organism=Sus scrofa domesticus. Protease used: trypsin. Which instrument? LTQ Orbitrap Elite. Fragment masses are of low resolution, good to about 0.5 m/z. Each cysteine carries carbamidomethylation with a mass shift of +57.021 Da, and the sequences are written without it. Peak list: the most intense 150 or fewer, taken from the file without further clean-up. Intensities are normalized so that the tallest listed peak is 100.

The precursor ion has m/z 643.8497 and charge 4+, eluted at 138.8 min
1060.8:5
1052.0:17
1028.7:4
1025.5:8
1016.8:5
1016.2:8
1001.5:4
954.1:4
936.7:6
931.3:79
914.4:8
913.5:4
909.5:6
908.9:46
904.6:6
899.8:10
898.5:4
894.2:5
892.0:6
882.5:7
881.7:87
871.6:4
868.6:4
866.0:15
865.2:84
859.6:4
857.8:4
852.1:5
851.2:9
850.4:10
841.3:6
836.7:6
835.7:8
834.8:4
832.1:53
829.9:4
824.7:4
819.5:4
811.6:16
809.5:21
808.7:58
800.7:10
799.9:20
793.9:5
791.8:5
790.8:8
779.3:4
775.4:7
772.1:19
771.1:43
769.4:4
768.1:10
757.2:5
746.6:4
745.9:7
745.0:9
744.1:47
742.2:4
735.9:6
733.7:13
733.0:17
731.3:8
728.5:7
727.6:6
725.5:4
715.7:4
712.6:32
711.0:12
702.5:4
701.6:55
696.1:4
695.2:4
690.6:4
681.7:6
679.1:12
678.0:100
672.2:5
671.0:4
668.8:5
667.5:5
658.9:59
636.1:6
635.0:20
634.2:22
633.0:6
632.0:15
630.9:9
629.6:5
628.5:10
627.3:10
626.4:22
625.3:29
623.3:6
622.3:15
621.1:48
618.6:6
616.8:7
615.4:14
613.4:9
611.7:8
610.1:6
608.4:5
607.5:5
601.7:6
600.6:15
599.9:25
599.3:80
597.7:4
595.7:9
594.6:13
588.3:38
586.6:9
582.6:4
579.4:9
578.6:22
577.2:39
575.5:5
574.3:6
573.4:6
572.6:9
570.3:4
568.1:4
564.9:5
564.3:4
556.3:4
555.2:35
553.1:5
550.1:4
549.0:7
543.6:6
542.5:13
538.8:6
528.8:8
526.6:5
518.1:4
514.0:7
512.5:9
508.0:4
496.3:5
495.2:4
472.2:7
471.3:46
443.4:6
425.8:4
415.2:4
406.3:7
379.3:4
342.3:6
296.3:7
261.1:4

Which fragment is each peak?
471.3 [y5] | 542.5 [y6 +A] | 599.3 [y7 +G] | 712.6 [y8 +L] | 811.6 [y9 +V] | 711.0 [b14++] | 768.1 [b15++ +N] | 512.5 [b15+++] | 832.1 [b16++ +Q] | 881.7 [b17++ +V] | 588.3 [b17+++] | 931.3 [b18++ +V] | 621.1 [b18+++] | 658.9 [b19+++ +L] | 678.0 [b20+++ +G] | 1052.0 [b21++ +A] | 701.6 [b21+++] | 555.2 [b16+++ or b5-H2O] | 472.2 [y5 isotope]

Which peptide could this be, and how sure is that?
#1 NSFSHVGTGIVHAINQVVLGAPAGAR	very high